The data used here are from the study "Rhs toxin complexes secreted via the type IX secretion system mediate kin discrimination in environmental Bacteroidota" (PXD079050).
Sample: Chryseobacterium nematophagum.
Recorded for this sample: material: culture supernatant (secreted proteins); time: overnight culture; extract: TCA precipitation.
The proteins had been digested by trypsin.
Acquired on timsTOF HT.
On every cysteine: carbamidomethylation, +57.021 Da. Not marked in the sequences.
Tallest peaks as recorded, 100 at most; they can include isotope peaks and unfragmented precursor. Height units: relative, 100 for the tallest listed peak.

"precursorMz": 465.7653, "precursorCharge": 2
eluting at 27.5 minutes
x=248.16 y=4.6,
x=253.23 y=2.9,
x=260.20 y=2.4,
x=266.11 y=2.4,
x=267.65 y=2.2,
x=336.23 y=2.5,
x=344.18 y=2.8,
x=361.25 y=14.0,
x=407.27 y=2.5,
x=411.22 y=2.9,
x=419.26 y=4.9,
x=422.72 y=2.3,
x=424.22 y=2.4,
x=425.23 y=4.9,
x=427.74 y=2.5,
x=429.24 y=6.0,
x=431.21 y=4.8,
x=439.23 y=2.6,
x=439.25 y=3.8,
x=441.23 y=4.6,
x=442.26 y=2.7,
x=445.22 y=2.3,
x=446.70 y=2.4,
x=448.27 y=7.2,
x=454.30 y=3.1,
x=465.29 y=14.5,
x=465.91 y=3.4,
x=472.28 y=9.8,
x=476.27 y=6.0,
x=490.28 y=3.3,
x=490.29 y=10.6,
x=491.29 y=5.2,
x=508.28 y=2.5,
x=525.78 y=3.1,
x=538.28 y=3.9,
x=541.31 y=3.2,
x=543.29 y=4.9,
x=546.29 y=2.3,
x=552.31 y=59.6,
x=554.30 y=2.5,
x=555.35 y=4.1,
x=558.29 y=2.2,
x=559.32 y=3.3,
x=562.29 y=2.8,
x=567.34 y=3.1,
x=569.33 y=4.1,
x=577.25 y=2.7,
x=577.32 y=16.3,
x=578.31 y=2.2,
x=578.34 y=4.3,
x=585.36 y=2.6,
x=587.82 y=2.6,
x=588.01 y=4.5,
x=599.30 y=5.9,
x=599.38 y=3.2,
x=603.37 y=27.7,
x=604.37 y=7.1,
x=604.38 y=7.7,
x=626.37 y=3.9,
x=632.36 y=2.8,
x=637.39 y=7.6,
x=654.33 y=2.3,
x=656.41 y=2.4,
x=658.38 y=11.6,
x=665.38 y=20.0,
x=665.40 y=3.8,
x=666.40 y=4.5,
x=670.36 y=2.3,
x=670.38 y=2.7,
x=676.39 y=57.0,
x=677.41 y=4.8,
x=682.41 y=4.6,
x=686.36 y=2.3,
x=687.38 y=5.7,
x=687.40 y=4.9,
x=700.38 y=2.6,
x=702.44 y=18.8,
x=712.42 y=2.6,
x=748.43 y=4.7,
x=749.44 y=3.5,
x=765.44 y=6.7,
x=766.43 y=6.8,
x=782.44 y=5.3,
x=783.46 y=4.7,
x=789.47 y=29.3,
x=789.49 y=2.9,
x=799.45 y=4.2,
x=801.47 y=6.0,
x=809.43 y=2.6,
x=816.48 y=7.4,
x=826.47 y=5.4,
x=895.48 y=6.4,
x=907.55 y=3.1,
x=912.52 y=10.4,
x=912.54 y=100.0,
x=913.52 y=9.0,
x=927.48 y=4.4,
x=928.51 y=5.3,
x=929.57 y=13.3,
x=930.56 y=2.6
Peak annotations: 260.20 y(2) +IK | 361.25 y(3) +T | 490.29 y(4) +E | 603.37 y(5) +I | 702.44 y(6) +V | 816.48 y(7) +N | 472.28 y(4)-H2O | 585.36 y(5)-H2O | 799.45 y(7)-NH3 | 424.22 b(4)-NH3 | 491.29 y(4) isotope | 604.38 y(5) isotope
Assignment: NNVIETIK 0.90
Elemental formula: C40H71N11O14
Precursor error: -2.3 ppm
Explained intensity: 15%
Cleavages seen: 6 of 7
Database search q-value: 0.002
Neutral mass: 929.516 Da
Residues the ladder does not order: I7-K8